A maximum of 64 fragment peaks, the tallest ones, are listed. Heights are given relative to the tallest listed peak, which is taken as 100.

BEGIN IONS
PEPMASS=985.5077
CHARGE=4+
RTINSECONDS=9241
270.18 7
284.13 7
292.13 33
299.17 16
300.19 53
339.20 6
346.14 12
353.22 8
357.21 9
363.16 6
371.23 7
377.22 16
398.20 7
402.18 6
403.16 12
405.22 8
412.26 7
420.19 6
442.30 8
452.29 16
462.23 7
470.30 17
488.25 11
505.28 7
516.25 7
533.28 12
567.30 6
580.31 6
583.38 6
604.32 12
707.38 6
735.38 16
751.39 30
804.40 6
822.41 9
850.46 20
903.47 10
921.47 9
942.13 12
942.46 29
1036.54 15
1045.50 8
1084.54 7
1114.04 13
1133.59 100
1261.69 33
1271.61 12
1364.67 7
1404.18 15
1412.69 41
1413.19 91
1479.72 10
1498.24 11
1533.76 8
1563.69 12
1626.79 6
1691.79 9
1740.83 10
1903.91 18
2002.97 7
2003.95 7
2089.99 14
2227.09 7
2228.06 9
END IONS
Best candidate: SLVIGLQYAGIPSVNSLHSVYNFCDKPWVFAQMVR (near certain)
Calculated mass: 3938.0012 Da
Error: +0.1 ppm
Backbone bonds with an ion: 17 of 34
Source protein: Synapsin-1 (SYN1, A0ABI7VZJ9)
Protein's organism: Felis catus
Precursor neutral mass: 3938.002 Da
Assignments: 604.32 y5+, 751.39 y6+ +F, 850.46 y7+ +V, 1036.54 y8+ +W, 1133.59 y9+ +P, 567.30 y9++, 1261.69 y10+ +K, 1479.72 y12+ +CD, 1626.79 y13+ +F, 1740.83 y14+ +N, 1903.91 y15+ +Y, 2002.97 y16+ +V, 2089.99 y17+ +S, 1045.50 y17++, 1114.04 y18++ +H, 1412.69 y24++, 942.13 y24+++, 300.19 b3+ +SLV, 470.30 b5+ +IG, 583.38 b6+ +L, 1404.18 y24-NH3++, 452.29 b5-H2O+, 442.30 a5+, 270.18 internal VIG, 292.13 internal QY, 299.17 internal GLQ, 339.20 internal AGIP, 363.16 internal QYA, 405.22 internal LQY, 412.26 internal IGLQ, 420.19 internal QYAG, 462.23 internal GLQY, 942.46 y24+++ 13C, 1413.19 y24++ 13C

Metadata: Sample source (organism): Felis catus. The enzyme used for digestion was trypsin. The mass spectrometer used was Q Exactive HF, with HCD as the fragmentation method.